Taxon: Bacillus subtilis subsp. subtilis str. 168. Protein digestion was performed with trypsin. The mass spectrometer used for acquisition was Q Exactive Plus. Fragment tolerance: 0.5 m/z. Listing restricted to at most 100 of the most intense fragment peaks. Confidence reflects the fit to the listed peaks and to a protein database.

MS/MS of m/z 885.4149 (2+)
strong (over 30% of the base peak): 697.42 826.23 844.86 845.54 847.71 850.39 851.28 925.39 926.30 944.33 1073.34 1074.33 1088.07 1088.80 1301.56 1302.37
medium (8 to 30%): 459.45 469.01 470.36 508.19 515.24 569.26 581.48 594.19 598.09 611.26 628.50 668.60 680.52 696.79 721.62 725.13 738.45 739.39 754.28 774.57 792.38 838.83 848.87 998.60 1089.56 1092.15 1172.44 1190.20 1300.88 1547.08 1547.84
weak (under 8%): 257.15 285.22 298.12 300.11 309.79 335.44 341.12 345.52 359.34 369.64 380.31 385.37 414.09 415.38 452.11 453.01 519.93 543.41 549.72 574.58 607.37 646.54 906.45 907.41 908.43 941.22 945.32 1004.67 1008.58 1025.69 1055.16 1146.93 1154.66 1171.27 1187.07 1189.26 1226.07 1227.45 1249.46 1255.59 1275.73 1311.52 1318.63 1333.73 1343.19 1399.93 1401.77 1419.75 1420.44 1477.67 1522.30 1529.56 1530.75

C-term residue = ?
Glycine (G).

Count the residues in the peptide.
The peptide is 17 residues long.

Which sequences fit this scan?
1. GNPTVEVEVYTETGAFG - very strong, 99%

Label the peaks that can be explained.
845.54 → y8+
944.33 → y9+
1073.34 → y10+
1172.44 → y11+
1301.56 → y12+
469.01 → b5+
598.09 → b6+
697.42 → b7+
826.23 → b8+
925.39 → b9+
1318.63 → b12+
1419.75 → b13+
1547.84 → b15+
907.41 → b9-H2O+
908.43 → b9-NH3+
1529.56 → b15-H2O+
1530.75 → b15-NH3+
926.30 → b9+ iso1
945.32 → y9+ iso1
1074.33 → y10+ iso1
1302.37 → y12+ iso1

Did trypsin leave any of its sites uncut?
None present.

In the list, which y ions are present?
y8, y9, y10, y11 and y12.

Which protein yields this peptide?
Enolase (eno, P37869), residues 17 to 33.

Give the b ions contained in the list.
b5, b6, b7, b8, b9, b12, b13 and b15.